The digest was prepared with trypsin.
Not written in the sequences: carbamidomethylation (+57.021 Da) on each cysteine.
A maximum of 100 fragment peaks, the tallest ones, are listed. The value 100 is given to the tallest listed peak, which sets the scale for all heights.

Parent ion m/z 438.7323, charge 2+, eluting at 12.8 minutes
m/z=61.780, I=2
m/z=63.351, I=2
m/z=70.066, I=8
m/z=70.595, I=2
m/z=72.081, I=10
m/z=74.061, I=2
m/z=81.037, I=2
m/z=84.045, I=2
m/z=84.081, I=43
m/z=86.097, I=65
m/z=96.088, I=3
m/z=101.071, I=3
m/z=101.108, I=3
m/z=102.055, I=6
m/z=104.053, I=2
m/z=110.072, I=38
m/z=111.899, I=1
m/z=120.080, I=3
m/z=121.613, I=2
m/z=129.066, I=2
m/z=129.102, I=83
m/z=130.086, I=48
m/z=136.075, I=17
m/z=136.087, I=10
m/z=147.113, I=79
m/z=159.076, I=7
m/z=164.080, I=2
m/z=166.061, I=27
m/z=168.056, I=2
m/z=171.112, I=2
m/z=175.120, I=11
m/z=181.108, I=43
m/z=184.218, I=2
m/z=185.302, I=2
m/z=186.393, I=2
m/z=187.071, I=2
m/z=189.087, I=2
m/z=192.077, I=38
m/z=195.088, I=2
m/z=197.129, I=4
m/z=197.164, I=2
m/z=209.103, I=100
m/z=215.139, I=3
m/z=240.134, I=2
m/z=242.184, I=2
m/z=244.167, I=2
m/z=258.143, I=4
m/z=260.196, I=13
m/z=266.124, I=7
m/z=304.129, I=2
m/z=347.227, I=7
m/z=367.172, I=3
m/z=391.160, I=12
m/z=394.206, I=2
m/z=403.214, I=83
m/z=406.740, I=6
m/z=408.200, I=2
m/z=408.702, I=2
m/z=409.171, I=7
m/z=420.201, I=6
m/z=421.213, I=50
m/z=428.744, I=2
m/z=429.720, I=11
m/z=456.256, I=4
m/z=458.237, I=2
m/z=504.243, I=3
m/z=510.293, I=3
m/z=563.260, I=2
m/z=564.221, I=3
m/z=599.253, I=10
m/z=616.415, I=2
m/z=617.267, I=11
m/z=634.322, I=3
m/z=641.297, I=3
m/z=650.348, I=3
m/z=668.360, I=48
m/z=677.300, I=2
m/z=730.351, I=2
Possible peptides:
  AHGTYSIK: very strong
Formula: C39H61N11O12
Calculated monoisotopic mass: 875.4501 Da
Precursor mass error: -0.1 ppm
Explained intensity: 72%
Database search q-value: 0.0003
Precursor neutral mass: 875.450 Da
Order not shown by the fragments: none
Fragment assignments:
m/z 74.061: imm(T)
m/z 84.081: imm(K-17)
m/z 86.097: imm(L/I)
m/z 101.108: imm(K)
m/z 110.072: imm(H)
m/z 129.102: y1-18
m/z 130.086: y1-17
m/z 136.075: imm(Y)
m/z 147.113: y1
m/z 159.076: int GT
m/z 181.108: a2
m/z 195.088: int HG
m/z 209.103: b2
m/z 242.184: y2-18
m/z 260.196: y2
m/z 266.124: b3
m/z 347.227: y3
m/z 367.172: b4
m/z 394.206: y7-18^2
m/z 403.214: y7^2
m/z 409.171: int GTYS
m/z 510.293: y4
m/z 599.253: b6-18
m/z 617.267: b6
m/z 650.348: y6-18
m/z 668.360: y6
m/z 730.351: b7